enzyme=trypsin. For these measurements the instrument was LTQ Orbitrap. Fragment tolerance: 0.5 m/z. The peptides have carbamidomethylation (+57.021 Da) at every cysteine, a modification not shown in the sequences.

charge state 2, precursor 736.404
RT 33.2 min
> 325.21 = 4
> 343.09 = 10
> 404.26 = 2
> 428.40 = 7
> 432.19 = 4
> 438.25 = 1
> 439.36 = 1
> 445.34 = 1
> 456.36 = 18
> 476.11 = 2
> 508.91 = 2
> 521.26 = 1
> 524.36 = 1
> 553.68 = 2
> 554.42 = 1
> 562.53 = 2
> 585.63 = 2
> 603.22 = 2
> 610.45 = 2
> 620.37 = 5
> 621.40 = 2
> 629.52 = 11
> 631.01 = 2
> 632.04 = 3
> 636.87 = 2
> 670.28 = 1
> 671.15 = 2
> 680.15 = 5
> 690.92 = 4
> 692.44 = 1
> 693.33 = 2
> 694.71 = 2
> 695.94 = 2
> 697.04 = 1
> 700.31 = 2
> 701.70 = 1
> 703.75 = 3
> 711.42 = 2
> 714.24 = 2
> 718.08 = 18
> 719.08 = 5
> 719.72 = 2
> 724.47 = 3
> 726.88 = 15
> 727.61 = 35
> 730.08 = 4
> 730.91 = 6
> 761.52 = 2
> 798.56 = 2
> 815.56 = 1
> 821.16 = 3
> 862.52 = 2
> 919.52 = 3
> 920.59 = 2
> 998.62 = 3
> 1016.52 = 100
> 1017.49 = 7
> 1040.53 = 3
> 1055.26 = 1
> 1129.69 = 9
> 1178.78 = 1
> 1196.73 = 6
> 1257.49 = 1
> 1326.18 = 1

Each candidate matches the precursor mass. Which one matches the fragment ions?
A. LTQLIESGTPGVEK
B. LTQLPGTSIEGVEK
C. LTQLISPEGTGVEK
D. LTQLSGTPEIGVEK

Final answer: B, LTQLPGTSIEGVEK. The number of matched b and y ions is 12 for A, 19 for B, 13 for C and 14 for D.

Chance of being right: 99%
Peak labels:
1016.52	y10+
727.61	parent-H2O++
456.36	b4+
629.52	y12++
343.09	b3+
1129.69	y11+
428.40	a4+
1017.49	y10+ 13C
1196.73	b12+
680.15	y13++
432.19	y4+
325.21	b3-H2O+
919.52	y9+
998.62	y10-H2O+
1040.53	b10+
610.45	b6+
798.56	b8+
508.91	y10++
693.33	b7-H2O+
862.52	y8+